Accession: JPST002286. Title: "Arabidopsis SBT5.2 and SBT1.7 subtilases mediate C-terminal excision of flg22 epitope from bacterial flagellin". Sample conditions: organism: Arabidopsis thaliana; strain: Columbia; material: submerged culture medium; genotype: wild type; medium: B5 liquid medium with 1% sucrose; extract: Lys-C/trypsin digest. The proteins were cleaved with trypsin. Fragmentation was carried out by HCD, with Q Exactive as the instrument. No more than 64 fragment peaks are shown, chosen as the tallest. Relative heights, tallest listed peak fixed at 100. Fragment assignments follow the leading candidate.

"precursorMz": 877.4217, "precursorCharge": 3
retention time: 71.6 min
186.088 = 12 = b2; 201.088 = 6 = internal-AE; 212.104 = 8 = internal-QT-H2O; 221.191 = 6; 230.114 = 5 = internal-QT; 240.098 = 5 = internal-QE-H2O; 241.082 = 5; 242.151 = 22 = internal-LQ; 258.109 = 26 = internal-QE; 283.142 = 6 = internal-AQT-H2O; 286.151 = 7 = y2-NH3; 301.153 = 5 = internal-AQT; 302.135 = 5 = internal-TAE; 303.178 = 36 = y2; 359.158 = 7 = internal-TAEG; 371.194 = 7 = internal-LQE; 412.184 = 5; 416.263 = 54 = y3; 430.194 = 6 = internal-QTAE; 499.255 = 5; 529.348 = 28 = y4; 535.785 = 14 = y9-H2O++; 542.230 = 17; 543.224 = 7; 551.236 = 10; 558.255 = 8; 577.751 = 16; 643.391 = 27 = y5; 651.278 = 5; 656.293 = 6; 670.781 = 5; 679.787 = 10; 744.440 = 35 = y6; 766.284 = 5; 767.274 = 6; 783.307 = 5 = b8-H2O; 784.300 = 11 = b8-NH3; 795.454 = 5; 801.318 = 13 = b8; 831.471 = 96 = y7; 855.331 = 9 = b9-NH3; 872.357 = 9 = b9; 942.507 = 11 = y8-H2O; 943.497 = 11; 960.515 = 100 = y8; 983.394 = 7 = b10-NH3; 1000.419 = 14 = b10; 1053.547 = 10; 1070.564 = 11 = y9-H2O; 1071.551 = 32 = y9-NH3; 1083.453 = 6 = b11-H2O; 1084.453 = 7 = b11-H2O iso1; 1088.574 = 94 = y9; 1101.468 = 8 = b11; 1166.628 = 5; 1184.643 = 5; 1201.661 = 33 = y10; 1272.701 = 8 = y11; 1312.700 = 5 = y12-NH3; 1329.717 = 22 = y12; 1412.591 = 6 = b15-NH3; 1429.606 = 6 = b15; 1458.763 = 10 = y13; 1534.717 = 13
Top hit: NAND[Dehydrated]GM[Oxidation]SLAQTAEGALQESTNILQR (confidence 70%); else NANDGM[Oxidation]S[Dehydrated]LAQTAEGALQESTNILQR (confidence 15%)
The doubt is over which residue is modified.
Protein: Flagellin (fliC, Q884Y7) | Protein positions: 67-91